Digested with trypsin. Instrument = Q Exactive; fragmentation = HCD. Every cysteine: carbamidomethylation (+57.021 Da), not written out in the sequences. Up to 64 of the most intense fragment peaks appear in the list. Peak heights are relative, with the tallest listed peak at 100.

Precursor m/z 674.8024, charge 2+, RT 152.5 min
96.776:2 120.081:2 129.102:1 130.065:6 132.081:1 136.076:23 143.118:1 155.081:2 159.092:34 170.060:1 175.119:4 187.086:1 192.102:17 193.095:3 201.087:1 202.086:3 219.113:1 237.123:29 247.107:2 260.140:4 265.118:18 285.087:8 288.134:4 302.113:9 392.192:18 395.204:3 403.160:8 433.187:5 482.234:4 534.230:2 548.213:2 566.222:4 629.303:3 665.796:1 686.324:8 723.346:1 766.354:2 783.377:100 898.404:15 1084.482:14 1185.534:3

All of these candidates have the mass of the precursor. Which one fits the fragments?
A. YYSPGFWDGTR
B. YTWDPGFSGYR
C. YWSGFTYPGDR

B. Counting the matched b and y ions gives 2 for A, 12 for B and 2 for C.

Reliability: 99%
Assignments:
120.081	imm(F)
136.076	imm(Y)
155.081	int PG
159.092	imm(W)
175.119	y1
237.123	a2
247.107	b2-18
260.140	int TW-28
265.118	b2
288.134	int TW
302.113	int WD
392.192	y7^2
395.204	y3
403.160	int TWD
433.187	b3-18
482.234	y4
534.230	y9-17^2
548.213	b4-18
566.222	b4
629.303	y5
665.796	p-18^2
686.324	y6
766.354	y7-17
783.377	y7
898.404	y8
1084.482	y9
1185.534	y10